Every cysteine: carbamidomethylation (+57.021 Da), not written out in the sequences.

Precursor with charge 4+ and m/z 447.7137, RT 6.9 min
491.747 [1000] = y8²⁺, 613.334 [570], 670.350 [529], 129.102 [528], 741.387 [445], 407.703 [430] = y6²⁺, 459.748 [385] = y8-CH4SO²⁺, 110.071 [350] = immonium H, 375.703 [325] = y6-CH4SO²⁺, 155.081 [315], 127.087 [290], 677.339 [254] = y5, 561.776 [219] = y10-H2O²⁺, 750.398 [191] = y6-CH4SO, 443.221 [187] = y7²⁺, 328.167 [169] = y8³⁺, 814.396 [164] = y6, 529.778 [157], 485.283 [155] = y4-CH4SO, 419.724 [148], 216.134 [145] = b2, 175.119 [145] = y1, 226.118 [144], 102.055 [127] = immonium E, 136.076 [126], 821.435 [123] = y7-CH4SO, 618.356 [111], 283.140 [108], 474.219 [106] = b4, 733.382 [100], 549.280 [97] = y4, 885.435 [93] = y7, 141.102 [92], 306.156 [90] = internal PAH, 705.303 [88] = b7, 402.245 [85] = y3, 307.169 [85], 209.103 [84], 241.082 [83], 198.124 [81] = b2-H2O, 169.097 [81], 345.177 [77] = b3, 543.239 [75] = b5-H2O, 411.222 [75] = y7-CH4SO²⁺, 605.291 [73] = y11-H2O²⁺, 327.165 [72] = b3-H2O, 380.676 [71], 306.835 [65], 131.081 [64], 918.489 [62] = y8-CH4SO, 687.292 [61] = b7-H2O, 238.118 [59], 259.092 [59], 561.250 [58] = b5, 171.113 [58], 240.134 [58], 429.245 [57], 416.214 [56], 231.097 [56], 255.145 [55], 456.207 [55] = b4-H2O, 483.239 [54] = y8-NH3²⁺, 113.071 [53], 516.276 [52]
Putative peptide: SKEESSGTPAHQM(+15.99)NLR (99%)
Modified residues: oxidation on M13
Molecular formula: C71H118N24O28S
Calculated mass: 1786.8268 Da
Cleavages seen: 12 of 15
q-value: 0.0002
Protein match: Fermitin family homolog 2 (FERMT2, Q96AC1)
Position in protein: 409-424
Measured neutral mass: 1786.826 Da
Order not shown by the fragments: S1-K2, S6-G7, N14-L15

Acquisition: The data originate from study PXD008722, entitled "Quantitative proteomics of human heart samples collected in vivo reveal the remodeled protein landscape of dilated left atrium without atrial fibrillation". The origin of the sample is Homo sapiens. The sample: material: right atrium biopsy; clinical group: mitral valve regurgitation; fraction: 8. Proteolysis: trypsin. MS/MS on Q Exactive, fragmentation by HCD.